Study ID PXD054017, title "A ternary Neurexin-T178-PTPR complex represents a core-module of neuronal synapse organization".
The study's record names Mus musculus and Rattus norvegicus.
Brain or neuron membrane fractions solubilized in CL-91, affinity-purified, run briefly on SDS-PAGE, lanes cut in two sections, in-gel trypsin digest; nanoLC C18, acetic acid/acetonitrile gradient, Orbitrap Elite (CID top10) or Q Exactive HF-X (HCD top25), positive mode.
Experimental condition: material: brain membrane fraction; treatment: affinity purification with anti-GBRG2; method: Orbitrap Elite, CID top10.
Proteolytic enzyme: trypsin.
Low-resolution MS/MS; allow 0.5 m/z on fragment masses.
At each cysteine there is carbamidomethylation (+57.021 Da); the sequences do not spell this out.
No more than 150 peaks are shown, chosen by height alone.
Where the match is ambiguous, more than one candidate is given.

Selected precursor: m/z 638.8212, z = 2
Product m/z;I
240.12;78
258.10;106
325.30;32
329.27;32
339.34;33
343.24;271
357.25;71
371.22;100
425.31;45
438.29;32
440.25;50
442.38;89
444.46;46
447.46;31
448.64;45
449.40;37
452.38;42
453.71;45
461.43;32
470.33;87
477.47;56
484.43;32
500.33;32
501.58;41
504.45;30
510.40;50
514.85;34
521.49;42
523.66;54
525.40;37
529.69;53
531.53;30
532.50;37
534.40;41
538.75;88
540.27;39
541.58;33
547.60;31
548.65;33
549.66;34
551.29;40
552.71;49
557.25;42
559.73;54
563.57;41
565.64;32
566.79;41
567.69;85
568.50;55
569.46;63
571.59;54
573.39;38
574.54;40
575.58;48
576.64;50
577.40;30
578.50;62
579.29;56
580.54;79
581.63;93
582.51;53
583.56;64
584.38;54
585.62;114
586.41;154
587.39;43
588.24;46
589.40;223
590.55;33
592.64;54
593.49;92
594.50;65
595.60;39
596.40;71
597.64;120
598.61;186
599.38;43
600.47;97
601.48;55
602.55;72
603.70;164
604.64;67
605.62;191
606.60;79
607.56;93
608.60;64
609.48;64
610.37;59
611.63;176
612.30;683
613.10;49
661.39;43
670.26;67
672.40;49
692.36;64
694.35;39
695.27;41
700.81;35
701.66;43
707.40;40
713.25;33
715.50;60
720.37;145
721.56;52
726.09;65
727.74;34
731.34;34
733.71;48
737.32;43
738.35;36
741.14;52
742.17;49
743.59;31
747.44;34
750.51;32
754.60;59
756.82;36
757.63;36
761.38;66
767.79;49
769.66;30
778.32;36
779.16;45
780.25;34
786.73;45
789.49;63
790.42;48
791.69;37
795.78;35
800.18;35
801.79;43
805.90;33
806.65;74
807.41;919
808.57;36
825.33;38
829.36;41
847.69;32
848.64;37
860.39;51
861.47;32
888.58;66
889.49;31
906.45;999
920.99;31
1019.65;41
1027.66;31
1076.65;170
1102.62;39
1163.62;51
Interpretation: LSGIVSDQTNS[+27.9949]K
Confidence in the match: 55%
Lower-ranked matches: LSGIVSDQT[+27.9949]NSK 30%
Same sequence; the site is what is uncertain.
Species: Mus musculus | Measured neutral mass: 1275.628 Da
Fragment matches, assuming the first: 720.37 is y6, 807.41 is y7, 906.45 is y8, 1076.65 is y10, 538.75 is y10(2+), 1163.62 is y11, 258.10 is b3, 371.22 is b4, 470.33 is b5, 672.40 is b7, 452.38 is b5-H2O, 343.24 is a4, 442.38 is a5, 721.56 is y6 13C, 808.57 is y7 13C